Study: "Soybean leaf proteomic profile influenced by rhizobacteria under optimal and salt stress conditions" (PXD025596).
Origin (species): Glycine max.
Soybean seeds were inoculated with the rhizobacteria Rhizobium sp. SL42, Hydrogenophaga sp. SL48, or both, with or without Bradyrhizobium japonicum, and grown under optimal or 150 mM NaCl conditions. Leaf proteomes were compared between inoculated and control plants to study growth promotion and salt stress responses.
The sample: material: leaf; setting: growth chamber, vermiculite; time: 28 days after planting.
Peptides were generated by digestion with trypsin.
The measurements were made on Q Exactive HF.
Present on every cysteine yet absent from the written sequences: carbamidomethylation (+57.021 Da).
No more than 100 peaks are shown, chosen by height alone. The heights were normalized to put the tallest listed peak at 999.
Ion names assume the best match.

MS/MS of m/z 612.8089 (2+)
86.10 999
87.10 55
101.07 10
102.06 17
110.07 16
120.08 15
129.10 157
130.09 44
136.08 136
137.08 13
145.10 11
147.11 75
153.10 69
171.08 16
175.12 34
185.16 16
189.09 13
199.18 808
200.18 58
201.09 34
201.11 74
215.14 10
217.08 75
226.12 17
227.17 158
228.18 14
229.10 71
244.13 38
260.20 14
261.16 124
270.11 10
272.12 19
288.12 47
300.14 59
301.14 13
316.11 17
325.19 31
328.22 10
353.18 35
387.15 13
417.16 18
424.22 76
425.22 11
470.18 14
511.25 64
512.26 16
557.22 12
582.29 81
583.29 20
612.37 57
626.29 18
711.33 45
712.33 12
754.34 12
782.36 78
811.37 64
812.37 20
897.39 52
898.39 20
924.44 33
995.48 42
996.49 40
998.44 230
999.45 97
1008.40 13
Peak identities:
y1 +K: 147.11
y2 +N: 261.16
y3 +Y: 424.22
y4 +S: 511.25
y5 +A: 582.29
y6 +E: 711.33
y7 +A: 782.36
y8 +D: 897.39
y9 +T: 998.44
b2 +LI: 227.17
b3 +T: 328.22
y1-H2O: 129.10
y1-NH3: 130.09
y2-NH3: 244.13
a2: 199.18
int(TD-CO): 189.09
int(AE): 201.09
int(IT): 215.14
int(TD): 217.08
int(TDA-H2O): 270.11
int(AEA): 272.12
int(TDA): 288.12
int(DAE): 316.11
int(DAEA): 387.15
int(TDAE): 417.16
imm L/I: 86.10
imm E: 102.06
imm Y: 136.08
imm L/I M+1: 87.10
imm Y M+1: 137.08
a2 M+1: 200.18
b2 M+1: 228.18
y3 M+1: 425.22
y4 M+1: 512.26
y5 M+1: 583.29
y6 M+1: 712.33
y8 M+1: 898.39
Match: LITDAEASYNK, probability 99%
PTMs: none | Chemical formula: C53H85N13O20 | Mass error: -0.1 ppm | Cleavages seen: 9 of 10 | Observed mass: 1223.603 Da | Order not fixed by the main ion series: none